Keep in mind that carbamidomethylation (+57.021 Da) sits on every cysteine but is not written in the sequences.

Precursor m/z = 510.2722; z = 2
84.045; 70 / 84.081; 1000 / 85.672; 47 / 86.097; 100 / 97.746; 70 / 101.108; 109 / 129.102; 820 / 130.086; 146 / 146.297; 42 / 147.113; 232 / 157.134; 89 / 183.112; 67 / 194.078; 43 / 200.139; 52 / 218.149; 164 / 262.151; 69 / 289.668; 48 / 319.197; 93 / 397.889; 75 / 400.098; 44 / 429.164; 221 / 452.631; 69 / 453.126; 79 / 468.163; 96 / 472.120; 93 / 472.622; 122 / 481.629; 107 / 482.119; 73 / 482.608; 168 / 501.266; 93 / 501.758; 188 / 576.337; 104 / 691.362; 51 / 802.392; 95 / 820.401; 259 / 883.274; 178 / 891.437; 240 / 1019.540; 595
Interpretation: KAEDASVTAK - 99%
Mods: none
Elemental formula: C42H74N12O17
Monoisotopic mass: 1018.5295 Da
Bond coverage: 7 of 9
From protein: Lipolytic enzyme, G-D-S-L family (Fjoh_3879, A5FD35)
Stretches of unproven order: A5-V7
Annotation:
84.045; 70 = imm. E-H2O / 84.081; 1000 = imm. K-NH3 / 85.672; 47 = none / 86.097; 100 = none / 97.746; 70 = none / 101.108; 109 = a1 / 129.102; 820 = y1-H2O / 130.086; 146 = y1-NH3 / 146.297; 42 = none / 147.113; 232 = y1 / 157.134; 89 = none / 183.112; 67 = b2-NH3 / 194.078; 43 = none / 200.139; 52 = b2 / 218.149; 164 = y2 / 262.151; 69 = none / 289.668; 48 = none / 319.197; 93 = y3 / 397.889; 75 = none / 400.098; 44 = none / 429.164; 221 = none / 452.631; 69 = none / 453.126; 79 = none / 468.163; 96 = none / 472.120; 93 = none / 472.622; 122 = none / 481.629; 107 = none / 482.119; 73 = none / 482.608; 168 = none / 501.266; 93 = prec-H2O++ / 501.758; 188 = prec-NH3++ / 576.337; 104 = y6 / 691.362; 51 = y7 / 802.392; 95 = b8 / 820.401; 259 = y8 / 883.274; 178 = none / 891.437; 240 = y9 / 1019.540; 595 = prec

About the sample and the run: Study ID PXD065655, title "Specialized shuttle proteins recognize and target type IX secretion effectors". Biological source: Flavobacterium johnsoniae. Conditions of this sample: strain: CJ1827 (streptomycin-resistant derivative of ATCC 17061); material: cell lysate; medium: Casitone Yeast Extract (CYE); extract: anti-GFP co-immunoprecipitation after DSSO cross-linking. Proteins were cut into peptides with trypsin. Acquisition was done on Q Exactive Plus. Fragment m/z values are singly charged equivalents where a charge could be assigned, and as recorded otherwise.